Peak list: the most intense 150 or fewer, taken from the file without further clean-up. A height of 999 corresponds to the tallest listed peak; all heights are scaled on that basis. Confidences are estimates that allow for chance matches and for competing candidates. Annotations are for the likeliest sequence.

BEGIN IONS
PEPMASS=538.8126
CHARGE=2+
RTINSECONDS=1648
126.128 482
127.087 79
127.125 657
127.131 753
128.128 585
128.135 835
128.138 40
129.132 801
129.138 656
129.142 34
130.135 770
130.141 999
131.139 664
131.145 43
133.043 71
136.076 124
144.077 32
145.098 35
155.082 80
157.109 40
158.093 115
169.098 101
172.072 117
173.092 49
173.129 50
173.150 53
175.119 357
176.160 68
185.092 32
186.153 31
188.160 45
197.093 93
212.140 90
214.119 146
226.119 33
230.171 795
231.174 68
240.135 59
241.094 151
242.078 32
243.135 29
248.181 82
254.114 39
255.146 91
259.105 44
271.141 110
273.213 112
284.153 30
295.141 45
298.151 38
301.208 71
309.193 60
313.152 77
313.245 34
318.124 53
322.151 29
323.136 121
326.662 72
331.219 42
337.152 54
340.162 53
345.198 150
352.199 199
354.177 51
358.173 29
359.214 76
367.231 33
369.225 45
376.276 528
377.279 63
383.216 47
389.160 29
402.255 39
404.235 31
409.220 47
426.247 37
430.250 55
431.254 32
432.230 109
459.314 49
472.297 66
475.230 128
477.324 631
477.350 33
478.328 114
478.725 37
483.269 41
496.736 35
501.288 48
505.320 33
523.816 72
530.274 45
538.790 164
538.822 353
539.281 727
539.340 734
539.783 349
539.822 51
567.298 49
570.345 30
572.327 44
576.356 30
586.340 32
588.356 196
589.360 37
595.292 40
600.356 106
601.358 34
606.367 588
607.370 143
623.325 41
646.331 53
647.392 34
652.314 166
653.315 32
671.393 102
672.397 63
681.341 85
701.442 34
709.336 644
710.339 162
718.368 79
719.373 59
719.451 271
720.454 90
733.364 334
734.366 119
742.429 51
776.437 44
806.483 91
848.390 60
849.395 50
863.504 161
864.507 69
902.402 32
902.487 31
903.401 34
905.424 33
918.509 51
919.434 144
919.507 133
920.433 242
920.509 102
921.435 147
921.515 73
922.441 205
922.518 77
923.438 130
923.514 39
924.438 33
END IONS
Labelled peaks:
- reporter ion, 130.141
- reporter ion, 128.135
- reporter ion, 129.132
- tag ion, 230.171
- reporter ion, 130.135
- reporter ion, 127.131
- reporter ion, 131.139
- reporter ion, 127.125
- reporter ion, 129.138
- y_2, 477.324
- y_3, 606.367
- reporter ion, 128.128
- y_1, 376.276
- reporter ion, 126.128
- y_4, 719.451
- y_3-H2O, 588.356
- y_6, 863.504
- int(NGS-H2O), 241.094
- b_2, 214.119
- y_3 isotope, 607.370
- y_2 isotope, 478.328
- b_3, 271.141
- b_2-NH3, 197.093
- y_5, 806.483
- y_4 isotope, 720.454
- y_6 isotope, 864.507
- tag ion isotope, 231.174
- y_1 isotope, 377.279
- b_4-H2O, 340.162
- y_2-H2O, 459.314
- int(NGS), 259.105
- reporter ion, 131.145
- reporter ion, 128.138
- b_3-NH3, 254.114
- y_3-H2O isotope, 589.360
- y_4-H2O, 701.442
- reporter ion, 129.142
- b_4, 358.173
Rank 1: VNGSLETK[TMT6plex]
Conf.: confident
Modified residues: a TMT 6/10/11-plex tag on K8 | Monoisotopic mass: 1075.6076 Da | Precursor mass error: +2.8 ppm | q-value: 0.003 | Taxon: Mus musculus | Observed mass: 1075.611 Da | Order not shown by the fragments: V1-N2

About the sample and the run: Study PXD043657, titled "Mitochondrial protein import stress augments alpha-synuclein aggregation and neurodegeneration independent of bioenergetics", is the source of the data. Organism of origin: Mus musculus. Recorded for this sample: material: spinal cord, Triton X-100 insoluble fraction; extract: 0.5% Triton X-100 insoluble fraction. The digestion used trypsin. Analysis was carried out on Orbitrap Fusion Lumos.